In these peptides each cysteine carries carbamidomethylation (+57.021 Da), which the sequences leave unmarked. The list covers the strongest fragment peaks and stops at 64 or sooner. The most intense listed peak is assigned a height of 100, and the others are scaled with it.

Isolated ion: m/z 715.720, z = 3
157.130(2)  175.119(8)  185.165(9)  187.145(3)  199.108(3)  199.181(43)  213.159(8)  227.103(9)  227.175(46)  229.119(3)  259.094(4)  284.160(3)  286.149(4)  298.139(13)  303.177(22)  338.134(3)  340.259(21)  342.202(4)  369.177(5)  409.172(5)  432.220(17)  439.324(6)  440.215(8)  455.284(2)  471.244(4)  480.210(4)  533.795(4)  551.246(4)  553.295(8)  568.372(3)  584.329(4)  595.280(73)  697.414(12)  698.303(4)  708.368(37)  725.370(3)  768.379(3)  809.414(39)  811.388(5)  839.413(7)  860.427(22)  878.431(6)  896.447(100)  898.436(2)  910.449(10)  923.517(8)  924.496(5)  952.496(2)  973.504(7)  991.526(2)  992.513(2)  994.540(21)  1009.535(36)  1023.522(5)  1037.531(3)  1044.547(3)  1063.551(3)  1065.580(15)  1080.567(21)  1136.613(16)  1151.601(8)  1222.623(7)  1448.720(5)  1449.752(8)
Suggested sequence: LILVEEPEAAALSTLYEQR [0.99]
Modifications: none
Share of listed intensity explained: 85%
Backbone bonds with an ion: 16 of 18
Organism: Sordaria macrospora
Order not fixed by the main ion series: P7-E8
Peak labels: y1+ = 175.119, y2+ = 303.177, y3+ = 432.220, y4+ = 595.280, y5+ = 708.368, y6+ = 809.414, y7+ = 896.447, y8+ = 1009.535, y9+ = 1080.567, y10+ = 1151.601, y11+ = 1222.623, y13+ = 1448.720, b2+ = 227.175, b3+ = 340.259, b4+ = 439.324, b5+ = 568.372, b6+ = 697.414, b8+ = 923.517, b9+ = 994.540, b10+ = 1065.580, b11+ = 1136.613, y2-NH3+ = 286.149, y7-H2O+ = 878.431, y7-NH3++ = 440.215, y8-H2O+ = 991.526, y8-NH3+ = 992.513, y9-NH3+ = 1063.551, a2+ = 199.181, internal-LV-CO = 185.165, internal-EP-CO = 199.108, internal-LV = 213.159, internal-EP = 227.103, internal-VE = 229.119, internal-EE = 259.094, internal-PEA = 298.139, internal-LVE = 342.202, internal-PEAA = 369.177, internal-ILVE = 455.284, internal-LVEE = 471.244, internal-PEAAAL = 553.295

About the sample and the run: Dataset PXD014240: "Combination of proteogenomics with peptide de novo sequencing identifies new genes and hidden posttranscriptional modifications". The specimen is from Sordaria macrospora. The sample: strain: R19027 (wild type); genotype: wild type; genome: PRJNA391581; material: mycelium; time: 7 days; medium: BMM liquid medium; method: trypsin digestion, pH 8. Cleaved with trypsin.